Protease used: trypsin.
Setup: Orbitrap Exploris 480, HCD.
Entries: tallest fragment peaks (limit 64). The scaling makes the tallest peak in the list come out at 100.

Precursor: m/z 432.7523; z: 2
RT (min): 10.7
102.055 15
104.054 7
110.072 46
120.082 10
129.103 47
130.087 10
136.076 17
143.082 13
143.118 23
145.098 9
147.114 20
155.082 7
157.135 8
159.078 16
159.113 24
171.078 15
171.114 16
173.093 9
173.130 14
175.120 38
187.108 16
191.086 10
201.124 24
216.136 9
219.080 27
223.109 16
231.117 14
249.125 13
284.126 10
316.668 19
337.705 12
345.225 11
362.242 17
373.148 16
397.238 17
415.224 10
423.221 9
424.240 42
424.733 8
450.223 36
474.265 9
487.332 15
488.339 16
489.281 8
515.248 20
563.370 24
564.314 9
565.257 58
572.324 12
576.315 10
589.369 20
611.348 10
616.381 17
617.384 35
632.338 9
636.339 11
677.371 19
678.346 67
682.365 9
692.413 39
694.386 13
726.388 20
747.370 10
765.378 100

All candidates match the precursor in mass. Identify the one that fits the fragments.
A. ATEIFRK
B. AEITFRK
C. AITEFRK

ATEIFRK, candidate A. How many b and y ions match? 6 for A, 3 for B and 3 for C.

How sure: confident
Fragment annotation: imm(E) (102.055), imm(F) (120.082), y1-H2O (129.103), y1-NH3 (130.087), a2 (145.098), y1 (147.114), b2-H2O (155.082), b2 (173.093), b3-H2O (284.126), y5-H2O^2+ (337.705), y6^2+ (397.238), b4 (415.224), p-NH3^2+ (424.240), y4 (563.370), y5 (692.413)